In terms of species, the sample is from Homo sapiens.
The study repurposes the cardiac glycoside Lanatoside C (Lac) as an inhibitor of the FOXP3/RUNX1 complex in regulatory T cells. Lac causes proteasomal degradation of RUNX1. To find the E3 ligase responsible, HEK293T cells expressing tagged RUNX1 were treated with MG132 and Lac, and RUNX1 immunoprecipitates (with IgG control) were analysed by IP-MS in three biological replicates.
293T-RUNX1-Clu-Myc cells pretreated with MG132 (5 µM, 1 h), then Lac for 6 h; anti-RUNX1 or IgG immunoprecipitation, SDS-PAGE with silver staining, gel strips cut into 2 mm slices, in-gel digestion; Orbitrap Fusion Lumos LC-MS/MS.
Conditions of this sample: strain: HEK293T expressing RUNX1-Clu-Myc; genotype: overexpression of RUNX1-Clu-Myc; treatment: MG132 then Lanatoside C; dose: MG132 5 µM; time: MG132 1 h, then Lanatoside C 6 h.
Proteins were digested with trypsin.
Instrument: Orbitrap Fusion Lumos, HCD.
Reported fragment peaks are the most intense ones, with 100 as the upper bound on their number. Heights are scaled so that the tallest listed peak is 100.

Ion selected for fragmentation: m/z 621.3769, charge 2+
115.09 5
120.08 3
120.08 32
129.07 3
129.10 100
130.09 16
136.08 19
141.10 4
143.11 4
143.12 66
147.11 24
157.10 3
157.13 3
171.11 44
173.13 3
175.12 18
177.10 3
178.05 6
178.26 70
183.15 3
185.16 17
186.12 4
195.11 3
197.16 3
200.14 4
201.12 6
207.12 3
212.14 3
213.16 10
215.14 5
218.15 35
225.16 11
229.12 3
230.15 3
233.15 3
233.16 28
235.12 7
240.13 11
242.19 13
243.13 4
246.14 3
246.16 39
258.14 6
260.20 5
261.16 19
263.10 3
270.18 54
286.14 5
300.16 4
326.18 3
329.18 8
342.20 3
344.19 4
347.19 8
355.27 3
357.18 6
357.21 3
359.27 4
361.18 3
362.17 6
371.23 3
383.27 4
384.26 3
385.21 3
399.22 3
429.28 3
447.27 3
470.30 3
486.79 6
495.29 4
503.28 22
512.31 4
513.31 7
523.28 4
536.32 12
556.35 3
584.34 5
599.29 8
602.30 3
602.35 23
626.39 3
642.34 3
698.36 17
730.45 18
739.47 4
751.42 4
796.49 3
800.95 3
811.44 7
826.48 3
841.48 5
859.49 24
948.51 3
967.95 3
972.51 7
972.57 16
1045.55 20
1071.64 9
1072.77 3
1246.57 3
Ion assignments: y1 = 147.11, y2 = 218.15, y3 = 347.19, y5 = 503.28, y6 = 602.35, y7 = 730.45, y8 = 859.49, y9 = 972.57, y9++ = 486.79, y10 = 1071.64, y10++ = 536.32, b2 = 171.11, b3 = 270.18, b4 = 383.27, b5 = 512.31, b7 = 739.47, b8 = 796.49, y1-H2O = 129.10, y1-NH3 = 130.09, y2-H2O = 200.14, y2-NH3 = 201.12, y3-H2O = 329.18, y6-H2O = 584.34, y7-NH3++ = 357.21, y8-H2O = 841.48, a2 = 143.12, a3 = 242.19, a4 = 355.27, int VG = 157.10, int IV-CO = 185.16, int IV = 213.16, int LE-CO = 215.14, int VE = 229.12, int EK-CO = 230.15, int EK-H2O = 240.13, int LE = 243.13, int EK = 258.14, int GVE = 286.14, int VEA = 300.16, int VLE = 342.20, int GVEA = 357.18, int LEK = 371.23, int KVGV = 384.26, int VGVE = 385.21, int VLEK = 470.30
Ranked matches:
#1 GIVLEKVGVEAK (99%)
Elemental formula: C56H100N14O17
Calculated monoisotopic mass: 1240.7391 Da
Precursor mass error: +0.1 ppm
Share of listed intensity explained: 59%
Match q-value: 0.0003
From protein: Small ribosomal subunit protein uS12 (RPS23, P62266)
Location: 49-60
Protein's organism: Homo sapiens
Precursor neutral mass: 1240.739 Da
Stretches of unproven order: G1-I2
Looks chimeric with: IFVGTKGIPHLVTHDAR, charge 3, m/z 621.02; its peaks: y1 = 175.12, y2 = 246.16, b2 = 261.16, y3 = 361.18, y5 = 599.29, y6 = 698.36, y7 = 811.44, y8 = 948.51, y9 = 1045.55